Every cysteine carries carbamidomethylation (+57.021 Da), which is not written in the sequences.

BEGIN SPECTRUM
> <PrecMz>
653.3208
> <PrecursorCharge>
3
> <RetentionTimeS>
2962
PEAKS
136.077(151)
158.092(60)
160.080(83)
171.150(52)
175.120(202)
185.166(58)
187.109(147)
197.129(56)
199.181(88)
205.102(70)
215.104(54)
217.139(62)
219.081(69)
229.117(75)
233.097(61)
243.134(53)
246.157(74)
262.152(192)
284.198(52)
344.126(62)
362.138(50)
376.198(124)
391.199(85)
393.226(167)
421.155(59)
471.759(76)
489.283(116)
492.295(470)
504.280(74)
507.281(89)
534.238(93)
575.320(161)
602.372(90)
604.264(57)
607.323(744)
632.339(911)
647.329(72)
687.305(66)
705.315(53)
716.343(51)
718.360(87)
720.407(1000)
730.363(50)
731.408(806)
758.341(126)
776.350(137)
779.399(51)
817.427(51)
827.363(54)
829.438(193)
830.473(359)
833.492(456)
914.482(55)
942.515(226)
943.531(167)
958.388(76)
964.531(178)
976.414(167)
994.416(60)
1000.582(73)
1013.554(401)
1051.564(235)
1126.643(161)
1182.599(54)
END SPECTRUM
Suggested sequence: MTELETAMSMIIDVFAR (prob. 99%)
Theoretical neutral mass: 1956.9359 Da
Intensity explained: 48%
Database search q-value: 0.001
Species: Equus caballus
Precursor neutral mass: 1956.941 Da
Specificity: one end was not made by the enzyme
Stretches of unproven order: M1-T2, L4-E5
Annotated peaks:
mz,ion
158.09,y1-NH3
175.12,y1
187.11,int. DV-CO
205.10,a2
215.10,int. DV
219.08,int. MS
229.12,int. ID
233.10,b2
243.13,int. EL
246.16,y2
344.13,b3-H2O
362.14,b3
376.20,y3-NH3
393.23,y3
492.30,y4
604.26,b5
607.32,y5
687.31,b6-H2O
705.32,b6
720.41,y6
758.34,b7-H2O
776.35,b7
833.49,y7
964.53,y8
976.41,b9-H2O
994.42,b9
1051.56,y9
1182.60,y10

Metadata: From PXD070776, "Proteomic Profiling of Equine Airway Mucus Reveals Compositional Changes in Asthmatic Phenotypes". Organism: Equus caballus. Recorded for this sample: material: airway mucus from bronchoalveolar lavage fluid; extract: Alcian Blue precipitated mucus pellet, FASP tryptic digest. Enzymatic digestion was performed using trypsin. MS2 spectra: HCD, acquired on Q Exactive HF.